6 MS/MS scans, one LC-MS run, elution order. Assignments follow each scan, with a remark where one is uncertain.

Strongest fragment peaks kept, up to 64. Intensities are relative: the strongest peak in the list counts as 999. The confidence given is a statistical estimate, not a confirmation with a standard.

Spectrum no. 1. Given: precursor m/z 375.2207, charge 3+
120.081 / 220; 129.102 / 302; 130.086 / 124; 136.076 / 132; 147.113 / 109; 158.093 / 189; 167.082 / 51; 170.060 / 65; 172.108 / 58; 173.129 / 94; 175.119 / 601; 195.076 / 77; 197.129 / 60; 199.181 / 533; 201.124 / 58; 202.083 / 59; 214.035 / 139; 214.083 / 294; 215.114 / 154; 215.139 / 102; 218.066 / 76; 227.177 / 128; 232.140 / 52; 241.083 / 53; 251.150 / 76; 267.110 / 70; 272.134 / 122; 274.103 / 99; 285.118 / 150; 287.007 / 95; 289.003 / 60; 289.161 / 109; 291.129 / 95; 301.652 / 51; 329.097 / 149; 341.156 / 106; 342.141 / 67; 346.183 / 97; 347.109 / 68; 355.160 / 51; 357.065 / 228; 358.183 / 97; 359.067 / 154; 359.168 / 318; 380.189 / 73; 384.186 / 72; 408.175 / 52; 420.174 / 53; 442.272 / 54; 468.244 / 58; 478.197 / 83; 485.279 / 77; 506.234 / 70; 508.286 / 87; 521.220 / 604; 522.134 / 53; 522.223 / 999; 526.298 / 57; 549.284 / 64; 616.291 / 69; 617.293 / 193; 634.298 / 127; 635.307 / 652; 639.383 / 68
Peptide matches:
- KNEIIEHLK - 50%
Observed mass: 1122.640 Da
Explained peaks:
120.081 / 220 none; 129.102 / 302 y1-H2O; 130.086 / 124 y1-NH3; 136.076 / 132 none; 147.113 / 109 y1; 158.093 / 189 none; 167.082 / 51 none; 170.060 / 65 none; 172.108 / 58 none; 173.129 / 94 none; 175.119 / 601 none; 195.076 / 77 none; 197.129 / 60 none; 199.181 / 533 none; 201.124 / 58 none; 202.083 / 59 none; 214.035 / 139 none; 214.083 / 294 none; 215.114 / 154 none; 215.139 / 102 none; 218.066 / 76 none; 227.177 / 128 none; 232.140 / 52 none; 241.083 / 53 none; 251.150 / 76 none; 267.110 / 70 none; 272.134 / 122 none; 274.103 / 99 none; 285.118 / 150 none; 287.007 / 95 none; 289.003 / 60 none; 289.161 / 109 none; 291.129 / 95 none; 301.652 / 51 none; 329.097 / 149 none; 341.156 / 106 none; 342.141 / 67 none; 346.183 / 97 none; 347.109 / 68 none; 355.160 / 51 b3-NH3; 357.065 / 228 none; 358.183 / 97 none; 359.067 / 154 none; 359.168 / 318 none; 380.189 / 73 none; 384.186 / 72 none; 408.175 / 52 none; 420.174 / 53 none; 442.272 / 54 none; 468.244 / 58 b4-NH3; 478.197 / 83 none; 485.279 / 77 b4; 506.234 / 70 none; 508.286 / 87 y4-H2O; 521.220 / 604 none; 522.134 / 53 none; 522.223 / 999 none; 526.298 / 57 y4; 549.284 / 64 none; 616.291 / 69 none; 617.293 / 193 none; 634.298 / 127 none; 635.307 / 652 none; 639.383 / 68 y5

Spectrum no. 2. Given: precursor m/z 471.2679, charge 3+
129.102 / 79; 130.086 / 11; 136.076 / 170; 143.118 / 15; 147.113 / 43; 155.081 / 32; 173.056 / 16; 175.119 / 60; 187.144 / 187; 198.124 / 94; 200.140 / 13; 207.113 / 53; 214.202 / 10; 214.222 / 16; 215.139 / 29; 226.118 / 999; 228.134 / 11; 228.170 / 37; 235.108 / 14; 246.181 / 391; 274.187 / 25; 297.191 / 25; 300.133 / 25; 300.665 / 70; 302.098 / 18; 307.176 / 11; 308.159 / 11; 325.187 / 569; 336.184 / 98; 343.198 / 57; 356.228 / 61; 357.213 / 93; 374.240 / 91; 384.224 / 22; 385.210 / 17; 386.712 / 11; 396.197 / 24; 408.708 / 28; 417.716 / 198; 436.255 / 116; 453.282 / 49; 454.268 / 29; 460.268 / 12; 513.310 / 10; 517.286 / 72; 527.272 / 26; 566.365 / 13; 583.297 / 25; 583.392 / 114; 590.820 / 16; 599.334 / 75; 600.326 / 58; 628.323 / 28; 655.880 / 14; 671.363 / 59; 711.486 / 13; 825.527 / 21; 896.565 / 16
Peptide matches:
- TLGDEANKPLVVR - 90%
Chemical formula: C61H106N18O20
Observed mass: 1410.782 Da
Residues whose order the peaks leave open: G3-D4, P9-V11
Explained peaks:
129.102 / 79 none; 130.086 / 11 none; 136.076 / 170 none; 143.118 / 15 none; 147.113 / 43 none; 155.081 / 32 none; 173.056 / 16 none; 175.119 / 60 y1; 187.144 / 187 a2; 198.124 / 94 none; 200.140 / 13 none; 207.113 / 53 none; 214.202 / 10 none; 214.222 / 16 none; 215.139 / 29 b2; 226.118 / 999 none; 228.134 / 11 none; 228.170 / 37 none; 235.108 / 14 none; 246.181 / 391 none; 274.187 / 25 y2; 297.191 / 25 none; 300.133 / 25 none; 300.665 / 70 none; 302.098 / 18 none; 307.176 / 11 none; 308.159 / 11 none; 325.187 / 569 none; 336.184 / 98 none; 343.198 / 57 none; 356.228 / 61 y3-NH3; 357.213 / 93 none; 374.240 / 91 none; 384.224 / 22 none; 385.210 / 17 none; 386.712 / 11 none; 396.197 / 24 none; 408.708 / 28 none; 417.716 / 198 none; 436.255 / 116 none; 453.282 / 49 none; 454.268 / 29 none; 460.268 / 12 none; 513.310 / 10 y9^2+; 517.286 / 72 none; 527.272 / 26 none; 566.365 / 13 y5-NH3; 583.297 / 25 none; 583.392 / 114 y5; 590.820 / 16 y11-NH3^2+; 599.334 / 75 y11^2+; 600.326 / 58 none; 628.323 / 28 none; 655.880 / 14 y12^2+; 671.363 / 59 none; 711.486 / 13 y6; 825.527 / 21 y7; 896.565 / 16 y8

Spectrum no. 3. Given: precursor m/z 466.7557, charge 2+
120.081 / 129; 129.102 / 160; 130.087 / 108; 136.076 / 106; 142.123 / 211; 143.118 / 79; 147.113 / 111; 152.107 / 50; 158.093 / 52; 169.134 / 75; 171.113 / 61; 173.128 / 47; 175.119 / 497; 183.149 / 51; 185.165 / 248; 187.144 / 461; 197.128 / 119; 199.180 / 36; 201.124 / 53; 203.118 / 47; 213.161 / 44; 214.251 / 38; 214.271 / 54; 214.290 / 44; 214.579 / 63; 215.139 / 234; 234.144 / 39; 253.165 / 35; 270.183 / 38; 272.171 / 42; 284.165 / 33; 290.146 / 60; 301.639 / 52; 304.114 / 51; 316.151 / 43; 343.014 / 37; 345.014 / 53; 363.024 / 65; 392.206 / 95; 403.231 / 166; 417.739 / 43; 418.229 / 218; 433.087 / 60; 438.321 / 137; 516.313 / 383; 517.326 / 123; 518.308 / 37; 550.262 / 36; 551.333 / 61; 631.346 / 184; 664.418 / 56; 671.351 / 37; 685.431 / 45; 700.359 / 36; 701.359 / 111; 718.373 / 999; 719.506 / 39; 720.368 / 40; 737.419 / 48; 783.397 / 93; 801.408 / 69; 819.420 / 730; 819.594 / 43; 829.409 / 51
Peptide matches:
- ITSDLLDR - 99%
Chemical formula: C39H69N11O15
Observed mass: 931.497 Da
Residues whose order the peaks leave open: none
Explained peaks:
120.081 / 129 none; 129.102 / 160 none; 130.087 / 108 none; 136.076 / 106 none; 142.123 / 211 none; 143.118 / 79 none; 147.113 / 111 none; 152.107 / 50 none; 158.093 / 52 y1-NH3; 169.134 / 75 none; 171.113 / 61 none; 173.128 / 47 none; 175.119 / 497 y1; 183.149 / 51 none; 185.165 / 248 none; 187.144 / 461 a2; 197.128 / 119 b2-H2O; 199.180 / 36 none; 201.124 / 53 none; 203.118 / 47 none; 213.161 / 44 none; 214.251 / 38 none; 214.271 / 54 none; 214.290 / 44 none; 214.579 / 63 none; 215.139 / 234 b2; 234.144 / 39 none; 253.165 / 35 none; 270.183 / 38 none; 272.171 / 42 none; 284.165 / 33 none; 290.146 / 60 y2; 301.639 / 52 none; 304.114 / 51 internal-TSD; 316.151 / 43 internal-SDL; 343.014 / 37 none; 345.014 / 53 none; 363.024 / 65 none; 392.206 / 95 none; 403.231 / 166 y3; 417.739 / 43 none; 418.229 / 218 none; 433.087 / 60 none; 438.321 / 137 none; 516.313 / 383 y4; 517.326 / 123 none; 518.308 / 37 none; 550.262 / 36 none; 551.333 / 61 none; 631.346 / 184 y5; 664.418 / 56 none; 671.351 / 37 none; 685.431 / 45 none; 700.359 / 36 y6-H2O; 701.359 / 111 none; 718.373 / 999 y6; 719.506 / 39 none; 720.368 / 40 none; 737.419 / 48 none; 783.397 / 93 none; 801.408 / 69 y7-H2O; 819.420 / 730 y7; 819.594 / 43 none; 829.409 / 51 none

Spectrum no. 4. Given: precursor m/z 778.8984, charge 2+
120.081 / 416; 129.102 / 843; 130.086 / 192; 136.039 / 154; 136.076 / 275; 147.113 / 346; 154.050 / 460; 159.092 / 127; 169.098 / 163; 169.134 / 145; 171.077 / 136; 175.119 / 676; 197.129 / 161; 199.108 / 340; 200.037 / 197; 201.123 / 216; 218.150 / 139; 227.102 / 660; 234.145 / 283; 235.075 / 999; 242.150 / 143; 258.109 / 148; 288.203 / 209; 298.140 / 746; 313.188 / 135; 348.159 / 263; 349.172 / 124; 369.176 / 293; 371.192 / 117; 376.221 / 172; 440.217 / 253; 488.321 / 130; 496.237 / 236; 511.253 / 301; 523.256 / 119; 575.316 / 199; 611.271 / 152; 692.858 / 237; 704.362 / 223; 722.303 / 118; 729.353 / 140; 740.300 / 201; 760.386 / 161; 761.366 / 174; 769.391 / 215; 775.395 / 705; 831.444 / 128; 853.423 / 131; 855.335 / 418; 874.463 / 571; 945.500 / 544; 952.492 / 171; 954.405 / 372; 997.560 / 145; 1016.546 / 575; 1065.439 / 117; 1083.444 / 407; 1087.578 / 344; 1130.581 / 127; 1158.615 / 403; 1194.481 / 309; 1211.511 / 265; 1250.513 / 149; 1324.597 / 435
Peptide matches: not identified
Observed mass: 1555.782 Da

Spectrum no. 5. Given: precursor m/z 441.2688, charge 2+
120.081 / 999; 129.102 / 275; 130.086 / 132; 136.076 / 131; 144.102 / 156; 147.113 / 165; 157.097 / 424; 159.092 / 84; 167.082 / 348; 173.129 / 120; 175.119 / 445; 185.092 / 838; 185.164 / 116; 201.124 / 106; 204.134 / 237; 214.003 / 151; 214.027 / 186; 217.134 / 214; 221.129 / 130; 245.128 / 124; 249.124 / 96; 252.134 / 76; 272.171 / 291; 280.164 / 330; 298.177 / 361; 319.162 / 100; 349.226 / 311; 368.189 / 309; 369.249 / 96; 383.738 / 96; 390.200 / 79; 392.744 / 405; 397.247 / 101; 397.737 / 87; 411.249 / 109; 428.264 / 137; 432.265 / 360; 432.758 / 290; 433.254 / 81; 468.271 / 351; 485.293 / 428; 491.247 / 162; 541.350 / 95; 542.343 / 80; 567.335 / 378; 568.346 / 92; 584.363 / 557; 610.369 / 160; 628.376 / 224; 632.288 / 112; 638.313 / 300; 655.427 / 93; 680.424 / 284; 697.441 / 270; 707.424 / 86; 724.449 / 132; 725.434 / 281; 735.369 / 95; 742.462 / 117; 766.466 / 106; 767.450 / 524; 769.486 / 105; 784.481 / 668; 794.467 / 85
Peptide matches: unassigned
Observed mass: 880.523 Da

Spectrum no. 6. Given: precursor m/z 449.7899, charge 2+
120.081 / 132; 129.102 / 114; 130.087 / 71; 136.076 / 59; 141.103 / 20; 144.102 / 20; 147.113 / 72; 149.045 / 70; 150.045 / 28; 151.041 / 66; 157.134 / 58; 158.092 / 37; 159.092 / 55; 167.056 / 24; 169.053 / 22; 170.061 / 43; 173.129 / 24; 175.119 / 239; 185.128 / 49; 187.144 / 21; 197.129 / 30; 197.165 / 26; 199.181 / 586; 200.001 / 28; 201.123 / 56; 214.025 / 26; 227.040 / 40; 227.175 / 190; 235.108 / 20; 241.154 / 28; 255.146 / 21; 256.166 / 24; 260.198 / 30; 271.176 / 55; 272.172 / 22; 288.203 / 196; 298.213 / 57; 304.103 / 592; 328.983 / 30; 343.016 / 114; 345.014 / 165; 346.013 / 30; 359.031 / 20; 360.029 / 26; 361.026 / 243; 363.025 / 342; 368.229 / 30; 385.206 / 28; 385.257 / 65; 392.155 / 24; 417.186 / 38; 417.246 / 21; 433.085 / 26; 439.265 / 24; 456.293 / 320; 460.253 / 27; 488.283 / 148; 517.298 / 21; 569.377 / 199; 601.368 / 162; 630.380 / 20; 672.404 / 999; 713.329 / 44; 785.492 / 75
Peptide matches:
- LIALAEIR - 98%
Chemical formula: C41H75N11O11
Observed mass: 897.565 Da
Residues whose order the peaks leave open: none
Explained peaks:
120.081 / 132 none; 129.102 / 114 none; 130.087 / 71 none; 136.076 / 59 none; 141.103 / 20 none; 144.102 / 20 none; 147.113 / 72 none; 149.045 / 70 none; 150.045 / 28 none; 151.041 / 66 none; 157.134 / 58 internal-IA-CO; 158.092 / 37 y1-NH3; 159.092 / 55 none; 167.056 / 24 none; 169.053 / 22 none; 170.061 / 43 none; 173.129 / 24 none; 175.119 / 239 y1; 185.128 / 49 internal-IA; 187.144 / 21 none; 197.129 / 30 none; 197.165 / 26 none; 199.181 / 586 a2; 200.001 / 28 none; 201.123 / 56 none; 214.025 / 26 none; 227.040 / 40 none; 227.175 / 190 b2; 235.108 / 20 none; 241.154 / 28 none; 255.146 / 21 none; 256.166 / 24 internal-ALA; 260.198 / 30 none; 271.176 / 55 y2-NH3; 272.172 / 22 none; 288.203 / 196 y2; 298.213 / 57 b3; 304.103 / 592 none; 328.983 / 30 none; 343.016 / 114 none; 345.014 / 165 none; 346.013 / 30 none; 359.031 / 20 none; 360.029 / 26 none; 361.026 / 243 none; 363.025 / 342 none; 368.229 / 30 none; 385.206 / 28 internal-ALAE; 385.257 / 65 none; 392.155 / 24 none; 417.186 / 38 none; 417.246 / 21 y3; 433.085 / 26 none; 439.265 / 24 none; 456.293 / 320 none; 460.253 / 27 none; 488.283 / 148 y4; 517.298 / 21 none; 569.377 / 199 none; 601.368 / 162 y5; 630.380 / 20 none; 672.404 / 999 y6; 713.329 / 44 none; 785.492 / 75 y7

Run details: Digest: trypsin. Instrument: Q Exactive HF, HCD.